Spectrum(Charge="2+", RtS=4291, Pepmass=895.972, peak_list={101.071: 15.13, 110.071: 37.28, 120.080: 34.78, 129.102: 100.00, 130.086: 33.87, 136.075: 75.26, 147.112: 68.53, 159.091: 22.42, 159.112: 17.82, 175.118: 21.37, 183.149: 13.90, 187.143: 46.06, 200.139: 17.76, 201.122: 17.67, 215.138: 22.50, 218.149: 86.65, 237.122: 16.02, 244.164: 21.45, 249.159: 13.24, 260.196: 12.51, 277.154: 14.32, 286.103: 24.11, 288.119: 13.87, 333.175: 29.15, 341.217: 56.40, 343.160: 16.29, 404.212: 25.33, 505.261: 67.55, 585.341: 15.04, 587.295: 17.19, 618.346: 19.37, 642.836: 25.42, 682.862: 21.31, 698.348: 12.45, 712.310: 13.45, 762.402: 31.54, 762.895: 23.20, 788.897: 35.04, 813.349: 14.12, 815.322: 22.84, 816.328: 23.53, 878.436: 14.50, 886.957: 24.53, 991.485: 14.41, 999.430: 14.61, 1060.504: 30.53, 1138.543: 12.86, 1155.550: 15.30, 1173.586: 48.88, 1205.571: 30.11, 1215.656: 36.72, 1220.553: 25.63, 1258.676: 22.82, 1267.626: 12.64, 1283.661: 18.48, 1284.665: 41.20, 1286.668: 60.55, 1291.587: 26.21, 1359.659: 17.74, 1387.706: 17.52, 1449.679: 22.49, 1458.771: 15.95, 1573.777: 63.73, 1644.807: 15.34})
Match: TLPDRDFSQLITADAK [high, 99%]
Monoisotopic mass: 1789.9210 Da
Cleavages seen: 10 of 15
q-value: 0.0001
Measured neutral mass: 1789.929 Da
Stretches of unproven order: T1-L2, P3-D4, R5-D6, F7-Q9
Fragment matches: 101.071 (imm Q); 120.080 (imm F); 129.102 (y1-H2O); 130.086 (y1-NH3); 147.112 (y1); 187.143 (a2); 200.139 (y2-H2O); 201.122 (y2-NH3); 215.138 (b2); 218.149 (y2); 288.119 (internal TAD); 333.175 (y3); 404.212 (y4); 505.261 (y5); 587.295 (b10²⁺); 618.346 (y6); 682.862 (y12²⁺); 698.348 (b6); 788.897 (y14²⁺); 886.957 (prec-H2O²⁺); 1060.504 (b9); 1173.586 (b10); 1258.676 (a11); 1286.668 (b11); 1387.706 (b12); 1458.771 (b13); 1573.777 (b14); 1644.807 (b15)

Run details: Sample from Vibrio cholerae O1 biovar El Tor str. N16961. Sample conditions: material: cell lysate immunoprecipitate; genotype: wild type with SPA-tagged vcdP over-expression plasmid; treatment: anti-FLAG pull-down; medium: LB; time: mid-log phase. Enzyme: trypsin. Fragmentation by HCD; spectra measured on Q Exactive Plus.